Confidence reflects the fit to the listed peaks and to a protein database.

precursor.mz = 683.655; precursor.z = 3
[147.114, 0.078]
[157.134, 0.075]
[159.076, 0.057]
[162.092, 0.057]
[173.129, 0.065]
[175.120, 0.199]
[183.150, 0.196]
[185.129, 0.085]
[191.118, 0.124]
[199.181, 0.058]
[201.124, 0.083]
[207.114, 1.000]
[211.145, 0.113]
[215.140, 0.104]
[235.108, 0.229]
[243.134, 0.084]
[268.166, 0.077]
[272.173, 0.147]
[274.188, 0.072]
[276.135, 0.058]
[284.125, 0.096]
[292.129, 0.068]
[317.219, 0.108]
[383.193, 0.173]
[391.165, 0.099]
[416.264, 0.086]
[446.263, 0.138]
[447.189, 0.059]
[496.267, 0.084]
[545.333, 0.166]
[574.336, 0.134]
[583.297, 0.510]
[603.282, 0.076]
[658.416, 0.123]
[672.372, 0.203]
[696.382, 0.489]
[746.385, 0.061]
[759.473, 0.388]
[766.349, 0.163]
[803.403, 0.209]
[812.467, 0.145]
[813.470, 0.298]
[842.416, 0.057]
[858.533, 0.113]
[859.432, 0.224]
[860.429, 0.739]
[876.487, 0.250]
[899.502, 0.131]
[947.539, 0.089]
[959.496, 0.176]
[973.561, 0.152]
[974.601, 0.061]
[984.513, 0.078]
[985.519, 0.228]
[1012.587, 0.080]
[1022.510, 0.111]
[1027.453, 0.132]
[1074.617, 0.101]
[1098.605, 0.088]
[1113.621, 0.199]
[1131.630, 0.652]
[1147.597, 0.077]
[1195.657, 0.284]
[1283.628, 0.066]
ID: YPADYGVFNYYISSHPR
Match probability: 0.98
Molecular formula: C97H129N23O27; Monoisotopic mass: 2047.9428 Da; Backbone bonds with an ion: 9 of 16; Protein match: N-hydroxyarylamine O-acetyltransferase (nhoA, A0ABY3Z1G8); Residues: 198-214; Measured neutral mass: 2047.943 Da; Stretches of unproven order: Y1-D4, Y5-V7, F8-N9, S14-H15
Ion assignments:
[147.114, 0.078] n/a
[157.134, 0.075] n/a
[159.076, 0.057] n/a
[162.092, 0.057] n/a
[173.129, 0.065] n/a
[175.120, 0.199] y1
[183.150, 0.196] n/a
[185.129, 0.085] n/a
[191.118, 0.124] n/a
[199.181, 0.058] n/a
[201.124, 0.083] n/a
[207.114, 1.000] n/a
[211.145, 0.113] n/a
[215.140, 0.104] n/a
[235.108, 0.229] n/a
[243.134, 0.084] n/a
[268.166, 0.077] n/a
[272.173, 0.147] y2
[274.188, 0.072] n/a
[276.135, 0.058] n/a
[284.125, 0.096] int(PAD)
[292.129, 0.068] n/a
[317.219, 0.108] n/a
[383.193, 0.173] n/a
[391.165, 0.099] n/a
[416.264, 0.086] n/a
[446.263, 0.138] n/a
[447.189, 0.059] b4
[496.267, 0.084] y4
[545.333, 0.166] n/a
[574.336, 0.134] n/a
[583.297, 0.510] y5
[603.282, 0.076] int(PADYGV)
[658.416, 0.123] n/a
[672.372, 0.203] n/a
[696.382, 0.489] y6
[746.385, 0.061] n/a
[759.473, 0.388] n/a
[766.349, 0.163] b7
[803.403, 0.209] n/a
[812.467, 0.145] n/a
[813.470, 0.298] n/a
[842.416, 0.057] y7-NH3
[858.533, 0.113] n/a
[859.432, 0.224] y7
[860.429, 0.739] n/a
[876.487, 0.250] n/a
[899.502, 0.131] n/a
[947.539, 0.089] n/a
[959.496, 0.176] n/a
[973.561, 0.152] n/a
[974.601, 0.061] n/a
[984.513, 0.078] n/a
[985.519, 0.228] n/a
[1012.587, 0.080] n/a
[1022.510, 0.111] y8
[1027.453, 0.132] b9
[1074.617, 0.101] n/a
[1098.605, 0.088] n/a
[1113.621, 0.199] n/a
[1131.630, 0.652] n/a
[1147.597, 0.077] n/a
[1195.657, 0.284] n/a
[1283.628, 0.066] y10

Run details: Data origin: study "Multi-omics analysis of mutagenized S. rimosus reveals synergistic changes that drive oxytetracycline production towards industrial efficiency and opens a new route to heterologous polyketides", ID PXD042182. The sample material stems from Streptomyces rimosus subsp. rimosus. Recorded for this sample: material: cells. The proteins underwent trypsin digestion. MS instrument: Q Exactive HF. Charge deconvolution was applied to those fragments whose charge was readable.